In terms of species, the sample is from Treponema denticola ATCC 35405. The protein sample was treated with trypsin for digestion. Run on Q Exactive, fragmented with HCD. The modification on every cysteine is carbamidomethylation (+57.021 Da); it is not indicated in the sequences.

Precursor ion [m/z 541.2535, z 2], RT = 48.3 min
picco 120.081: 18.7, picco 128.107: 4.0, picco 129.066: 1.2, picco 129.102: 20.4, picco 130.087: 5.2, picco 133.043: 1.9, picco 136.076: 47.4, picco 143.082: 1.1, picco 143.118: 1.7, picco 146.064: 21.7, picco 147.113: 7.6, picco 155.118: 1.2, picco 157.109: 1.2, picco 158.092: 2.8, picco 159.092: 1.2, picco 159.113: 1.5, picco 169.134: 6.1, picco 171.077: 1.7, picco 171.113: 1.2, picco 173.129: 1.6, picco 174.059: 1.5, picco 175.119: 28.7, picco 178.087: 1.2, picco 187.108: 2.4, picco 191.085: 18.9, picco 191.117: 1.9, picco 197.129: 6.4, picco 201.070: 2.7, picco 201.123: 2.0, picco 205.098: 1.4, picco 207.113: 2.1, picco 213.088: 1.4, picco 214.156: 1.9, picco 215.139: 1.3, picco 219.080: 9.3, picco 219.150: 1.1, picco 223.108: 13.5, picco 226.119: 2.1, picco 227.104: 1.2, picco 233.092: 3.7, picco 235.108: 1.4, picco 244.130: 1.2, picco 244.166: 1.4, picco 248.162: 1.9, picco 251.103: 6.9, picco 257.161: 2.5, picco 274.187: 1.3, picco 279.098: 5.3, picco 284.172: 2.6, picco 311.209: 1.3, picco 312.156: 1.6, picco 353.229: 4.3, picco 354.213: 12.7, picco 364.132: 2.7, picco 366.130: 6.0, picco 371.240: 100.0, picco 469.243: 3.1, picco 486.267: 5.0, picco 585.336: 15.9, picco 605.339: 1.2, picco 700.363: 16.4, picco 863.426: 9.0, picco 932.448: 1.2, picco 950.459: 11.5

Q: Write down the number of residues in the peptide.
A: 9 residues in total.

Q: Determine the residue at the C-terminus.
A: R, that is, arginine.

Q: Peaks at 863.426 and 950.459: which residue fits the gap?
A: Spacing 87.033 -> serine (S), residue mass 87.032.

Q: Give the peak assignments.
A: 136.076: Imm-Y, 157.109: y1-H2O, 158.092: y1-NH3, 169.134: internal PV-CO, 175.119: y1, 191.085: a2, 197.129: internal PV, 201.070: b2-H2O, 213.088: internal DP, 219.080: b2, 223.108: internal SY-CO, 233.092: internal SY-H2O, 251.103: internal SY, 257.161: y2-NH3, 274.187: y2, 279.098: internal YD, 312.156: internal VDP, 353.229: y3-H2O, 354.213: y3-NH3, 364.132: b3-H2O, 366.130: internal SYD, 371.240: y3, 469.243: y4-NH3, 486.267: y4, 585.336: y5, 700.363: y6, 863.426: y7, 932.448: y8-H2O, 950.459: y8

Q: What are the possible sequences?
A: MSYDVDPVR
Reliability: confident

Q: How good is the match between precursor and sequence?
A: Since the calculated m/z is 541.2528, the error works out to +1.3 ppm.